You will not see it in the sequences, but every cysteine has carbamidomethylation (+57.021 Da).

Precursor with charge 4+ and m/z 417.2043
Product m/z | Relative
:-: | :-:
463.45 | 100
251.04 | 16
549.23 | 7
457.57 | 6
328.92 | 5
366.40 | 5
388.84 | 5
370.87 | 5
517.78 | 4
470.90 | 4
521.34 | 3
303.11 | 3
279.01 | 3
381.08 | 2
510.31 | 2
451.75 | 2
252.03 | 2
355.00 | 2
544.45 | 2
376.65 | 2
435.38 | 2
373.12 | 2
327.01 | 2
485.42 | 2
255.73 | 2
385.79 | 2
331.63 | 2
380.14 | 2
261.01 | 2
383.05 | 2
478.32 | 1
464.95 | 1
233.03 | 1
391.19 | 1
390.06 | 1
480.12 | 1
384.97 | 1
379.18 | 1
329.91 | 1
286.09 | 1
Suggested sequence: DYYQRSLTEHRTP (0.99)
PTMs: none | Elemental formula: C72H108N22O24 | Monoisotopic mass: 1664.7907 Da | Share of listed intensity explained: 62% | Backbone bonds with an ion: 4 of 12 | Species: Schizosaccharomyces pombe | Measured neutral mass: 1664.788 Da
Interpreted peaks: {"a2": 251.04, "b2": 279.01, "y6^2+": 370.87, "y11^3+ or b7^2+": 463.45, "y8^2+": 470.90, "y4": 510.31}

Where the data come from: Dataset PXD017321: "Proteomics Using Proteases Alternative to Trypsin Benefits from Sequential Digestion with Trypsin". Sample species: Schizosaccharomyces pombe OY26. Sample conditions: strain: oy26; material: whole cell lysate; extract: in-gel digest with AspN. The protease here was Asp-N. Peptides were fragmented with CID and the spectra were recorded on LTQ Orbitrap Elite. MS2 resolution: low (0.5 m/z tolerance).